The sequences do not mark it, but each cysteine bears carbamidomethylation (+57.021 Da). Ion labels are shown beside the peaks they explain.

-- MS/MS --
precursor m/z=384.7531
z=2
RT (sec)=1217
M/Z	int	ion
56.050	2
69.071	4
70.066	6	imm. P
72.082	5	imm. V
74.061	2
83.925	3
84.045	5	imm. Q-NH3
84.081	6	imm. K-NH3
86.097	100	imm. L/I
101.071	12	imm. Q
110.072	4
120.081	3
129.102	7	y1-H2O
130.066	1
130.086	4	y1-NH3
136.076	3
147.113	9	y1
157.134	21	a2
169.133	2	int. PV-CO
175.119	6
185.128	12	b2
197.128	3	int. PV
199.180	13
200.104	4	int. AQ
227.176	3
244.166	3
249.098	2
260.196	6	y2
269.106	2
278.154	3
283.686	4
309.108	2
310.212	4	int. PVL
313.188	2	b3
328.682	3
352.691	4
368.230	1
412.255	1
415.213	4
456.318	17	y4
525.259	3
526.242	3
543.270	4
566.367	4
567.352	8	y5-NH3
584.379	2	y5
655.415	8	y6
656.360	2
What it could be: {"IAQPVLK": 0.98}
Modified residues: none; Bonds covered: 5 of 6; Order not fixed by the main ion series: P4-V5

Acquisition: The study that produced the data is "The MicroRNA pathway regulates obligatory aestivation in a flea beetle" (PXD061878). Taxonomy: Psylliodes chrysocephalus. Sample details: material: whole body, adult females (pool of 4). Digestion enzyme: trypsin. Setup: Q Exactive, HCD.